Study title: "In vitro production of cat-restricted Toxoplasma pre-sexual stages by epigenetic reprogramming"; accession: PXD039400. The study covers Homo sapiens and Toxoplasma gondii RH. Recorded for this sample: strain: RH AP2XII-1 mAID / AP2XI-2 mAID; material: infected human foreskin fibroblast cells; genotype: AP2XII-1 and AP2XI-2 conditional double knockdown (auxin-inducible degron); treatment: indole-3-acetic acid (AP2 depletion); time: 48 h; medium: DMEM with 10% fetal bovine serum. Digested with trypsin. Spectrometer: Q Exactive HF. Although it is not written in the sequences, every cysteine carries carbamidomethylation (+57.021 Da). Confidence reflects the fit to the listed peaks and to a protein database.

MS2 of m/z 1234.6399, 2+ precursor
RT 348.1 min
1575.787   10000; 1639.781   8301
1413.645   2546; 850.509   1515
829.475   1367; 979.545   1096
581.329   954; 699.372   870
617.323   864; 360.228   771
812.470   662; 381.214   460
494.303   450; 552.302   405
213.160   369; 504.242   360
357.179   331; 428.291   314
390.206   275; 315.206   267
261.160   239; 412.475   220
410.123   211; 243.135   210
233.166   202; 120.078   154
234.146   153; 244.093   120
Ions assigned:
234.146,y2
381.214,y3
494.303,y4
581.329,y5
850.509,y8
979.545,y9
1639.781,y15
213.160,b2
360.228,b3
829.475,b7
1575.787,y15-CH4SO
699.372,b6-NH3
812.470,b7-NH3
233.166,LF-CO internal
243.135,LE internal
244.093,EN internal
261.160,LF internal
357.179,LEN internal
390.206,FLE internal
504.242,FLEN internal
120.078,immonium F
Best hit: VLFLENLPEDATM[Oxidation]EGLVSLFSK (high, 90%)
Modifications: oxidation on M13 | Formula: C112H178N24O36S | Calculated mass: 2467.2556 Da | Matched intensity: 86% | Cleavages seen: 9 of 21 | Species: Toxoplasma gondii | Measured neutral mass: 2467.265 Da